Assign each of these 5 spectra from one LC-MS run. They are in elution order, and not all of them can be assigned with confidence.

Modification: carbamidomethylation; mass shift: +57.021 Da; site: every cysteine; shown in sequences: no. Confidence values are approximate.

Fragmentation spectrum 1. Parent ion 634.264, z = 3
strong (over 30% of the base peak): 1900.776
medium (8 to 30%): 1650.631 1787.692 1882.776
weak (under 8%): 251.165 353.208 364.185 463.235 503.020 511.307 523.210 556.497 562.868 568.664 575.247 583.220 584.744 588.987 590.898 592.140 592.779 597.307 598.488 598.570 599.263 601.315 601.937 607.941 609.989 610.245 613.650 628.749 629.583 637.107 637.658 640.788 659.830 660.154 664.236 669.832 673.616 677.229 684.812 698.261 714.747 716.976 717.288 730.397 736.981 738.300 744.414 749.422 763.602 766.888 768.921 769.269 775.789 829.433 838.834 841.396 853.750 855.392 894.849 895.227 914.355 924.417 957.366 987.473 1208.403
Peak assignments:
463.235	y4
738.300	y6
1650.631	y13
1787.692	y14
1900.776	precursor
Best candidate: IHTGERPY[Phospho]ECDVCGK
Estimated confidence: 90%
PTMs: phosphorylation on Y8 | Elemental formula: C75H118N23O29PS2 | Calculated monoisotopic mass: 1899.7645 Da

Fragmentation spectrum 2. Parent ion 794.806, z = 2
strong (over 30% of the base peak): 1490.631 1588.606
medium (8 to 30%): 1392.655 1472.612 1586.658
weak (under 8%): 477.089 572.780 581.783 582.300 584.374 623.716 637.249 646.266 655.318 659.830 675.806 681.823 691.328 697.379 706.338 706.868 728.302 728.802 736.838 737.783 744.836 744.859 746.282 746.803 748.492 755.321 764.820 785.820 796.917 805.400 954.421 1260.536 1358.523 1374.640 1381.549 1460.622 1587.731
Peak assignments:
1358.523	y11
954.421	y8-NH3
1260.536	y11-H3PO4
1588.606	precursor
Best candidate: TESGY[Phospho]GSESS[Phospho]LRR
Estimated confidence: 10%
Runners-up: TESGY[Phospho]GSES[Phospho]SLRR, probability 10%; TES[Phospho]GYGSESS[Phospho]LRR, probability 5%; TESGY[Phospho]GS[Phospho]ESSLRR, probability 5%; something unlisted, probability 70%

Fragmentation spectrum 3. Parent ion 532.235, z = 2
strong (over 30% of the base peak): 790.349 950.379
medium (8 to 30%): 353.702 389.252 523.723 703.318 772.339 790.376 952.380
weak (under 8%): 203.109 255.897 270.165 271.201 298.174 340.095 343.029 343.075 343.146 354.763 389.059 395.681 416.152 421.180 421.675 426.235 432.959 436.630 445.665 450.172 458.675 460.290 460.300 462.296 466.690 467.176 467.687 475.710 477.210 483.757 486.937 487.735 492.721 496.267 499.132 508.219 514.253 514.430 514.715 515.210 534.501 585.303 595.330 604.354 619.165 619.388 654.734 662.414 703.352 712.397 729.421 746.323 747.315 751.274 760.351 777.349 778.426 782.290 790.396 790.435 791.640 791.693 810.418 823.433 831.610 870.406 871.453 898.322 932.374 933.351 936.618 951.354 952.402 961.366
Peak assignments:
389.252	y3
460.290	y4
703.318	y5
790.349	y6
395.681	y6++
950.379	y7
772.339	y6-H2O
932.374	y7-H2O
933.351	y7-NH3
466.690	y7-H2O++
467.176	y7-NH3++
343.146	b3-H2O
523.723	precursor-NH3++
Best candidate: LCSY[Phospho]ATLR
Estimated confidence: 99%
PTMs: phosphorylation on Y4 | Elemental formula: C42H71N12O16PS | Calculated monoisotopic mass: 1062.4569 Da

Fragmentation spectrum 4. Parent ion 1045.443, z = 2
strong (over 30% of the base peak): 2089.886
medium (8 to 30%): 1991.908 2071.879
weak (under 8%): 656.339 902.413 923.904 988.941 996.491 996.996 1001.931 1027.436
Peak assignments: no ion series assigned
Best candidate: no confident match

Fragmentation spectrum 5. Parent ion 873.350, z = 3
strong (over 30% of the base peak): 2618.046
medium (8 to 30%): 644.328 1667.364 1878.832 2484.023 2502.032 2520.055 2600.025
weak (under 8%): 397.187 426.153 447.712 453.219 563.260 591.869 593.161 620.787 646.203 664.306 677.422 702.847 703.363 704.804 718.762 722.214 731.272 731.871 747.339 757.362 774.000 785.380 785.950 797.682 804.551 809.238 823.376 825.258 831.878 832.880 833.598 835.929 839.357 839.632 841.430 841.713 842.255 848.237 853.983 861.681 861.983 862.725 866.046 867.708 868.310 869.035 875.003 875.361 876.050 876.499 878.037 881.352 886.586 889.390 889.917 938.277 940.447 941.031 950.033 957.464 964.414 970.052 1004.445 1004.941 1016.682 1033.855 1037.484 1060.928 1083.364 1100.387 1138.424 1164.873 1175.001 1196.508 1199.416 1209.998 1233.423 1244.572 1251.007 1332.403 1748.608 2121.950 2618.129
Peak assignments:
563.260	y4
664.306	y5
453.219	y7++
644.328	y10++
831.878	y13++
889.390	y14++
1878.832	y15
1004.445	y16++
2121.950	y17
757.362	y12-H2O++
823.376	y13-NH3++
593.161	b5-H2O
722.214	b6-H2O
938.277	b8-H2O
1233.423	b11-H3PO4
2618.046	precursor
1004.941	y16++ iso1
Best candidate: EAS[Phospho]ENETDMEDPREIQTDSWR
Estimated confidence: 90%
PTMs: phosphorylation on S3 | Elemental formula: C102H157N30O47PS | Calculated monoisotopic mass: 2617.0276 Da

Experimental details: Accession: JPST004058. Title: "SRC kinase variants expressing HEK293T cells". The sample derives from Homo sapiens. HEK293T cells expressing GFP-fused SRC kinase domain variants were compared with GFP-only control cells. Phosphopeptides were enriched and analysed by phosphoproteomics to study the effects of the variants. Proteins were digested with trypsin.